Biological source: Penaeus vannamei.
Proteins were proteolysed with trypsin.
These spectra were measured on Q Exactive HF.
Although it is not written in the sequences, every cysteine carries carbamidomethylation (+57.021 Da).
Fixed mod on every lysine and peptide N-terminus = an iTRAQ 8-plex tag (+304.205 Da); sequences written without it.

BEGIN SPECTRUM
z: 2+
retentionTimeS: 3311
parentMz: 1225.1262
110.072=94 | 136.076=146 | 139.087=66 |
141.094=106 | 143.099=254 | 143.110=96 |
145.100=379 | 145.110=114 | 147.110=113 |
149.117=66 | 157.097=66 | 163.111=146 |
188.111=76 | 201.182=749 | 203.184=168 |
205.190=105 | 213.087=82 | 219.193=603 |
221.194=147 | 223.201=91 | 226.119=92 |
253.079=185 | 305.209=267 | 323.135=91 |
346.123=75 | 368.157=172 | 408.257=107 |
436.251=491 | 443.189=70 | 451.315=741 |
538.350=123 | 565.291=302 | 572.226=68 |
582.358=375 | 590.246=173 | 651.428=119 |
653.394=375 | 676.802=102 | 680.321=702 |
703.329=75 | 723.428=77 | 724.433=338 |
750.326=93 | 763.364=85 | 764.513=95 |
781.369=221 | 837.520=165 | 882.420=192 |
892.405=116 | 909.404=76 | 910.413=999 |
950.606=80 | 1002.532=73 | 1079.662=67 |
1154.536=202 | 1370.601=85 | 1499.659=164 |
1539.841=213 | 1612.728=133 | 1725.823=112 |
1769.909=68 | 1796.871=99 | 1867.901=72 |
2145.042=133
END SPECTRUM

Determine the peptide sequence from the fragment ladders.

The precursor is at m/z 1225.1262, its charge is 2+, and its neutral mass is 2448.238 Da.

y series | from C-terminus | start H2O + H+ (19.018):
y1 451.315: +432.297 = K(+304.21)
y2 582.358: +131.043 = M
y3 653.394: +71.036 = A
y4 724.433: +71.039 = A
y5 837.520: +113.087 = L/I
y6 950.606: +113.086 = L/I
y7 1079.662: +129.056 = E
y 1539.841: +460.179 = an open gap
MH+ minus the last y ion: 909.40 = an open gap

Here is the b series, read from the N-terminus and starting from a proton (1.007):
b1 436.251: +435.244 = M with the terminal +304.21
b2 565.291: +129.040 = E
b3 680.321: +115.030 = D
b4 781.369: +101.048 = T
b5 910.413: +129.044 = E
b7 1154.536: +244.123 = tentatively F + P, or L/I + M, order unknown
b9 1370.601: +216.065 = tentatively D + T, or E + S, order unknown
b10 1499.659: +129.058 = E
b11 1612.728: +113.069 = L/I
b12 1725.823: +113.095 = L/I
b13 1796.871: +71.048 = A
b14 1867.901: +71.030 = A
Subtract the last b ion from the whole peptide (MH+, less water): 563.33 = tentatively K(+304.21) + M, order unknown

Partial sequence: MEDTE{244.123}{216.065}ELLAAMK. Mass does not tell L from I, so L stands for either.

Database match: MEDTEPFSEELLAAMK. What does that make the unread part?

244.123 Da is PF, whose residues add up to 244.121.
216.065 Da is SE, whose residues add up to 216.075.
Calculated mass 2448.238 Da; observed 2448.238 Da.

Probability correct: 0.99
Peak assignments:
910.413 b(5)
451.315 y(1)
680.321 b(3)
436.251 b(1)
582.358 y(2)
653.394 y(3)
724.433 y(4)
565.291 b(2)
781.369 b(4)
1539.841 y(11)
1154.536 b(7)
882.420 a(5)
590.246 internal PFSEE
837.520 y(5)
1499.659 b(10)
1612.728 b(11)
892.405 b(5)-H2O
1725.823 b(12)
408.257 a(1)
1796.871 b(13)
763.364 b(4)-H2O
1370.601 b(9)
950.606 y(6)
703.329 internal PFSEEL
346.123 internal EDT
1867.901 b(14)
1769.909 y(13)
1079.662 y(7)